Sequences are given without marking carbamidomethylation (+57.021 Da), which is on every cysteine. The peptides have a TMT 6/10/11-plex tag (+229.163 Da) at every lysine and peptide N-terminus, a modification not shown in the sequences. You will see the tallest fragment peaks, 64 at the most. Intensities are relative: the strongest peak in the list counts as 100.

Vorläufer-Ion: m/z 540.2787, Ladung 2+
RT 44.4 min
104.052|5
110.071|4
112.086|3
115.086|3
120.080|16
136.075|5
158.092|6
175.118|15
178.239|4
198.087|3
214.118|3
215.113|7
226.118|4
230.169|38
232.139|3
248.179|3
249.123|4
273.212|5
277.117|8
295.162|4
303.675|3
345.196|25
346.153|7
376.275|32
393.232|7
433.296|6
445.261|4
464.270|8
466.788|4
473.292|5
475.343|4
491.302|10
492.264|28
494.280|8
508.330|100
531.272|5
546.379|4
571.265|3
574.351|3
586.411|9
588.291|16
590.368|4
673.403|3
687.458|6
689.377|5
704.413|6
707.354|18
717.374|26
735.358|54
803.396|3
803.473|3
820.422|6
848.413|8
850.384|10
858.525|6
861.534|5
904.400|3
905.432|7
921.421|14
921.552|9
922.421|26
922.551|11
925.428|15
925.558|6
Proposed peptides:
- DFPQMGR - 98%
Modifications: only the fixed ones
Molecular formula: C44[13C]4H75N12[15N]O13S
Calculated monoisotopic mass: 1078.5433 Da
Intensity explained: 42%
Neutral mass: 1078.543 Da
Residues the ladder does not order: P3-Q4
Peak annotations:
m/z 104.052: immonium M
m/z 112.086: immonium R-17
m/z 120.080: immonium F
m/z 158.092: y(1)-17
m/z 175.118: y(1)
m/z 215.113: y(2)-17
m/z 230.169: whole tag
m/z 232.139: y(2)
m/z 345.196: b(1)
m/z 346.153: y(3)-17
m/z 464.270: a(2)
m/z 492.264: b(2)
m/z 531.272: precursor-18^2+
m/z 571.265: y(5)-17
m/z 588.291: y(5)
m/z 689.377: a(4)
m/z 717.374: b(4)
m/z 735.358: y(6)
m/z 820.422: a(5)
m/z 848.413: b(5)
m/z 905.432: b(6)

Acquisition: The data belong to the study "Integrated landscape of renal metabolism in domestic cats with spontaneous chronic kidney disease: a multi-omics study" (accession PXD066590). The sample analysed here came from Felis catus. The sample: material: kidney cortex. Protease for the digest: trypsin. Instrument for these spectra: Orbitrap Fusion Lumos.